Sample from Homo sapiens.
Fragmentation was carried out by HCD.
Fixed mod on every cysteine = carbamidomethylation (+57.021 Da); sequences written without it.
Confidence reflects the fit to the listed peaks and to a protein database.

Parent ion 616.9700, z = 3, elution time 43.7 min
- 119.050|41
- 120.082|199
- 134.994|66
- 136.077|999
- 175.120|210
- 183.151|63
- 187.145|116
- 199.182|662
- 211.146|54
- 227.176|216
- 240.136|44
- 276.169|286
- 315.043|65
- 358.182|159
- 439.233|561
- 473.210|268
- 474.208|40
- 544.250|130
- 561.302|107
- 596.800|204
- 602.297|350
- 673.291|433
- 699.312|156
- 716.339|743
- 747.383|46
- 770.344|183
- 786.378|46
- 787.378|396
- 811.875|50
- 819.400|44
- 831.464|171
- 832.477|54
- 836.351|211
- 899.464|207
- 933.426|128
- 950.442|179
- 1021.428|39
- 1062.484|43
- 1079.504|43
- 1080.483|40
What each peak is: 175.120 -> y1; 276.169 -> y2; 439.233 -> y3; 602.297 -> y4; 716.339 -> y5; 787.378 -> y6; 950.442 -> y7; 811.875 -> y13(2+); 227.176 -> b2; 899.464 -> b8; 699.312 -> y5-17; 770.344 -> y6-17; 933.426 -> y7-17; 199.182 -> a2; 183.151 -> int IP-28; 211.146 -> int IP; 358.182 -> int PLM(ox); 473.210 -> int PLM(ox)D; 544.250 -> int PLM(ox)DA; 673.291 -> int PLM(ox)DAE; 136.077 -> imm Y
Proposed peptide: LIPLM(ox)DAEYANYYTR 0.99
Modified residues: oxidation on M5
Theoretical neutral mass: 1847.8764 Da
Explained intensity: 80%
Bonds covered: 8 of 14
Source protein: Splicing factor 3B subunit 1 (SF3B1, O75533)
Location: 753-767
Species: Homo sapiens
Observed mass: 1847.888 Da
Order taken from the database: P3-E8